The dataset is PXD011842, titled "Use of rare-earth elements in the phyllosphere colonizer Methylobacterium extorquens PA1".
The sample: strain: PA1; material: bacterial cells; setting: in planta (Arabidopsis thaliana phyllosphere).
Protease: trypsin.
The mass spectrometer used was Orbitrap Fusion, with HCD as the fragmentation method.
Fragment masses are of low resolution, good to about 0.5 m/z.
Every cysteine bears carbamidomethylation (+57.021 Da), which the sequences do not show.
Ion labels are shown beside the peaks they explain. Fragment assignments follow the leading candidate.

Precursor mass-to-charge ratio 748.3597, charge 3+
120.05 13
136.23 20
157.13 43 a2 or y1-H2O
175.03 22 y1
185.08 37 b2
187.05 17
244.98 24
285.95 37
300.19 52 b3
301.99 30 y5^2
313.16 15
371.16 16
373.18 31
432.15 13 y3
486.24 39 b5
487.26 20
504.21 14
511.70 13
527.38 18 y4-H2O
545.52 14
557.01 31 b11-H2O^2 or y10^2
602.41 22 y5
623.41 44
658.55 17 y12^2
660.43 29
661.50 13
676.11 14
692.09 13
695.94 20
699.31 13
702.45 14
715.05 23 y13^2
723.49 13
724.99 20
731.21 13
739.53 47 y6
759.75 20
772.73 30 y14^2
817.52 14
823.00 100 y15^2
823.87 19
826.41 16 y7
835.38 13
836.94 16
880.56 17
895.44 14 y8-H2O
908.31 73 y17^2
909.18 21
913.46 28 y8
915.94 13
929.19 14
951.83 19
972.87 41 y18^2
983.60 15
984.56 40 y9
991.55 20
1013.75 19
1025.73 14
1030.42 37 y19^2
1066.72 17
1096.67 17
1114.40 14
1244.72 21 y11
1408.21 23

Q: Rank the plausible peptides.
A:
- LADEGITDLAMEASSHGIEQR [99%]

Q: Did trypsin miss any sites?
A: No site was missed.

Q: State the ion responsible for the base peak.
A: mz=823.00; ion=y15^2; description=the last 15 residues (TDLAMEASSHGIEQR), charge 2+

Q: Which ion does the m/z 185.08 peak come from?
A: The signal at m/z 185.08 is annotated b2: the first 2 residues (LA), charge 1+.

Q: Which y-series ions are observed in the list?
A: y1, y3, y5, y6, y7, y8, y9, y11, y12, y13, y14, y15, y17, y18 and y19.